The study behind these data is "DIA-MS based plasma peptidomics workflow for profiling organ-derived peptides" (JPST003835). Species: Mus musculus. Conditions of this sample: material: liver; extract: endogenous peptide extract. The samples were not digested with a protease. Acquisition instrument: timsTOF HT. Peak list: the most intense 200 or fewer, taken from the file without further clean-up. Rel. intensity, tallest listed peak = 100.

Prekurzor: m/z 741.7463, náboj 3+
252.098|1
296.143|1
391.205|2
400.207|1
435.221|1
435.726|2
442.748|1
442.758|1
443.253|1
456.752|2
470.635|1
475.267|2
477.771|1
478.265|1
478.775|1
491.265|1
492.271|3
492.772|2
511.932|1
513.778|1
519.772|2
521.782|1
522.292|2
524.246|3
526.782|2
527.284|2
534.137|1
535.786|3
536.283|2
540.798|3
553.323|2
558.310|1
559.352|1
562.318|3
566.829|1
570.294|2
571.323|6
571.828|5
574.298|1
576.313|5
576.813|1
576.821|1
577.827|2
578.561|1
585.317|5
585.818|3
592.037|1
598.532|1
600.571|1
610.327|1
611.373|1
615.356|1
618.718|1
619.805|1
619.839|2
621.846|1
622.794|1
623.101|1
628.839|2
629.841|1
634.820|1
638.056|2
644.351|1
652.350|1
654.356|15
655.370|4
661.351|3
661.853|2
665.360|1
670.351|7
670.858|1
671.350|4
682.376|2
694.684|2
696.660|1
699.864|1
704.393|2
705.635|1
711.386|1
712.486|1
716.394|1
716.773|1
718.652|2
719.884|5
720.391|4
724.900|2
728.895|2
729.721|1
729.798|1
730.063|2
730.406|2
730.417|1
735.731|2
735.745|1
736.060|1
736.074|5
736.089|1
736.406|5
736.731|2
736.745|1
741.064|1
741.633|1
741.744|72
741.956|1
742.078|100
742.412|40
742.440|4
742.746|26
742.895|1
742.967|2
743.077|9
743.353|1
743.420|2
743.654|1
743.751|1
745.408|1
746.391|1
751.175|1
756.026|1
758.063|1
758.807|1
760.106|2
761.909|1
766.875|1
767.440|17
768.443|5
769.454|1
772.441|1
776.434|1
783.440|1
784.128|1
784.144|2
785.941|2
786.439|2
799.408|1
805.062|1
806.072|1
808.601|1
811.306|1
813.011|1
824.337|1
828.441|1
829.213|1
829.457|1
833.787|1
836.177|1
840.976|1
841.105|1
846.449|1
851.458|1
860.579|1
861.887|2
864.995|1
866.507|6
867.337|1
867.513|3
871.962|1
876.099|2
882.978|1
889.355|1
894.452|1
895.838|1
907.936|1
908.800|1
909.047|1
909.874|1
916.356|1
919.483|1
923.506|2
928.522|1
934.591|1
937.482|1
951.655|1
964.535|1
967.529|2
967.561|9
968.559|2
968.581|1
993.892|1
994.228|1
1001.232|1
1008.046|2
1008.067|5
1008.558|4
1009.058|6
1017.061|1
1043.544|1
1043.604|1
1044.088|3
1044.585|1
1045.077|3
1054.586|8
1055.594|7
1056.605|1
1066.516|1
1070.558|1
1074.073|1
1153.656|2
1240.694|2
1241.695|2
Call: HASLDKFLASVSTVLTSKYR 0.50; HASLDKFIASVSTVLTSKYR 0.50
Identified fragments for the first candidate:
391.205 b(4)-H2O+
400.207 b(7)++
456.752 b(8)++
492.271 b(9)++
492.772 b(9)++ isotope
524.246 b(5)+
526.782 b(10)-H2O++
527.284 b(10)-H2O++ isotope
535.786 b(10)++
536.283 b(10)++ isotope
576.313 b(11)-H2O++
576.813 b(11)-H2O++ isotope
585.317 b(11)++
585.818 b(11)++ isotope
619.839 b(12)-H2O++
628.839 b(12)++
652.350 b(6)+
654.356 y(5)+
670.351 b(13)-H2O++
670.858 b(13)-H2O++ isotope
704.393 y(13)-NH3++
719.884 b(14)-H2O++
720.391 b(14)-H2O++ isotope
728.895 b(14)++
735.745 parent-H2O+++
736.074 parent-NH3+++
736.406 parent-NH3+++ isotope
736.745 parent-NH3+++ 2nd isotope
741.744 parent+++
742.078 parent+++ isotope
742.412 parent+++ 2nd isotope
742.746 parent+++ 3rd isotope
767.440 y(6)+
768.443 y(6)+ isotope
776.434 b(15)-H2O++
786.439 y(14)++
799.408 b(7)+
866.507 y(7)+
867.513 y(7)+ isotope
964.535 y(17)++
967.561 y(8)+
968.559 y(8)+ isotope
1008.067 y(18)++
1054.586 y(9)+
1055.594 y(9)+ isotope
1056.605 y(9)+ 2nd isotope
1070.558 b(10)+
1153.656 y(10)+
1240.694 y(11)+
1241.695 y(11)+ isotope